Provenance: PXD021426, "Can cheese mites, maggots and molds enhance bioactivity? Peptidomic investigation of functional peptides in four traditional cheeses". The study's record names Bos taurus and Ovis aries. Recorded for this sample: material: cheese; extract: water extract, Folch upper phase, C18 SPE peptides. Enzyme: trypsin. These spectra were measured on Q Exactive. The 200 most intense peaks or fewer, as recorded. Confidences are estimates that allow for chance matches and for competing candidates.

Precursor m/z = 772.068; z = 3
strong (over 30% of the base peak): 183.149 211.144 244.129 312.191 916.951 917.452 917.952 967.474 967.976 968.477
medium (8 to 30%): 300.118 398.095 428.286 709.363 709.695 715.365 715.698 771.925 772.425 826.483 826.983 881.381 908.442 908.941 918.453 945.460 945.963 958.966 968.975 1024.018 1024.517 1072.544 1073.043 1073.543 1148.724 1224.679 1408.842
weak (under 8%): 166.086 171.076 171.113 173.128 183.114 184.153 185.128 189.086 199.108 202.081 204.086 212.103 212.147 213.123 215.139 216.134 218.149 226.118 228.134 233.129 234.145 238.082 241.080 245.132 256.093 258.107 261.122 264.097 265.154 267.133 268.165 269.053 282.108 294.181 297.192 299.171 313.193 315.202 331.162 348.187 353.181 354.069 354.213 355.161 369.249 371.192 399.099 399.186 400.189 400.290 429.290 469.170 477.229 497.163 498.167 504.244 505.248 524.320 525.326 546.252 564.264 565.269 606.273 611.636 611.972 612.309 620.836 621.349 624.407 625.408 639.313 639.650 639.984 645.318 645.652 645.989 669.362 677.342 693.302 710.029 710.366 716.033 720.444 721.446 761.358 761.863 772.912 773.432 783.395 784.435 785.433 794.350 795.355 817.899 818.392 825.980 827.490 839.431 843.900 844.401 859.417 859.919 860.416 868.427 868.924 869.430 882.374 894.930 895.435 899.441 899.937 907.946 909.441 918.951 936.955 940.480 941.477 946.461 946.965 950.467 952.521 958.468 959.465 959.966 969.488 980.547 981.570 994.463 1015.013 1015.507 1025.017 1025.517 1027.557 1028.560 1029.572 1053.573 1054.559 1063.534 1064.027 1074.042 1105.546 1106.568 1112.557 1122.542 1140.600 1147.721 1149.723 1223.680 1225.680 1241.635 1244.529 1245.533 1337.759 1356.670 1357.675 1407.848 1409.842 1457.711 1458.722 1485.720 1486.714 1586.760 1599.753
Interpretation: AVPITPTLNREQLSTSEENSK - secure, 99%
Modified residues: none; Calculated mass: 2313.1812 Da; Cleavages seen: 15 of 20; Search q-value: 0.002; From protein: Alpha-S2-casein (CSN1S2, P02663); Protein's organism: Bos taurus; Neutral mass: 2313.182 Da; Specificity: one end was not made by the enzyme; Order not shown by the fragments: A1-V2, N9-Q12, S20-K21
Matched peaks: 234.145 = y2, 348.187 = y3, 477.229 = y4, 606.273 = y5, 693.302 = y6, 794.350 = y7, 881.381 = y8, 994.463 = y9, 761.358 = y13++, 817.899 = y14++, 868.427 = y15++, 916.951 = y16++, 967.474 = y17++, 1024.018 = y18++, 1072.544 = y19++, 715.365 = y19+++, 171.113 = b2, 268.165 = b3, 216.134 = y2-H2O, 331.162 = y3-NH3, 166.086 = y3-NH3++, 859.417 = y15-H2O++, 907.946 = y16-H2O++, 908.442 = y16-NH3++, 958.468 = y17-H2O++, 958.966 = y17-NH3++, 1015.013 = y18-H2O++, 1063.534 = y19-H2O++, 1064.027 = y19-NH3++, 171.076 = int. ST-H2O, 183.149 = int. PI-CO, 189.086 = int. ST, 199.108 = int. TP, 202.081 = int. NS, 211.144 = int. PI, 215.139 = int. IT, 228.134 = int. LN, 258.107 = int. EQ, 294.181 = int. PIT-H2O, 312.191 = int. PIT, 353.181 = int. EQL-H2O, 371.192 = int. EQL, 184.153 = int. PI-CO M+1, 212.147 = int. PI M+1, 313.193 = int. PIT M+1, 715.698 = y19+++ M+1, 716.033 = y19+++ M+2, 761.863 = y13++ M+1, 795.355 = y7 M+1, 859.919 = y15-H2O++ M+1, 860.416 = y15-H2O++ M+2, 868.924 = y15++ M+1, 869.430 = y15++ M+2, 908.941 = y16-NH3++ M+1, 909.441 = y16-NH3++ M+2, 917.452 = y16++ M+1, 917.952 = y16++ M+2, 918.453 = y16++ M+3, 959.465 = y17-NH3++ M+1, 959.966 = y17-NH3++ M+2, 967.976 = y17++ M+1, 968.477 = y17++ M+2, 968.975 = y17++ M+3, 1015.507 = y18-H2O++ M+1, 1024.517 = y18++ M+1, 1025.017 = y18++ M+2, 1025.517 = y18++ M+3, 1073.043 = y19++ M+1, 1073.543 = y19++ M+2, 1074.042 = y19++ M+3